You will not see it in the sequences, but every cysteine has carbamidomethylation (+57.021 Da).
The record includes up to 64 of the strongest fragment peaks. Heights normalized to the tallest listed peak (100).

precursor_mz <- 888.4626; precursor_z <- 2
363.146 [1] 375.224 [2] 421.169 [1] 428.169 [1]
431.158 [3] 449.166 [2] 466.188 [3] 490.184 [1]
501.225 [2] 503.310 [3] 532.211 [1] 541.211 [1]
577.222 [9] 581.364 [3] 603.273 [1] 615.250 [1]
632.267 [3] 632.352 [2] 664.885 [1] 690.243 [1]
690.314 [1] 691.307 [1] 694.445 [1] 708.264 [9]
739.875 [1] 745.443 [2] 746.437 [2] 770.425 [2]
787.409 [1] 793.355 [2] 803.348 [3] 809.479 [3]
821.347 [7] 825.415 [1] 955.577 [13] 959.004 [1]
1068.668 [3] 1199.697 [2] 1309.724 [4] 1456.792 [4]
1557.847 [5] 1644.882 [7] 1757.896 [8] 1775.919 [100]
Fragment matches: 375.224 y3 | 503.310 y4 | 632.352 y5 | 745.443 y6 | 955.577 y8 | 1068.668 y9 | 1199.697 y10 | 1456.792 y12 | 1557.847 y13 | 1644.882 y14 | 449.166 b4 | 577.222 b5 | 708.264 b6 | 821.347 b7 | 1309.724 y11-H2O | 770.425 y13-H2O^2+ | 431.158 b4-H2O | 690.243 b6-H2O | 803.348 b7-H2O | 421.169 a4 | 793.355 a7 | 1775.919 parent | 581.364 int. PIIEK | 694.445 int. PIIEKL
Proposed sequence: MSTEQMLPIIEKLDK
Confidence: firm, 99%
Competing matches: -
Modified residues: none
Chemical formula: C77H134N18O25S2
Calculated monoisotopic mass: 1774.9209 Da
Matched intensity: 84%
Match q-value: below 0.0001
Precursor neutral mass: 1774.911 Da
Residues the ladder does not order: P8-I9, L13-K15

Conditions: Protease for the digest: trypsin.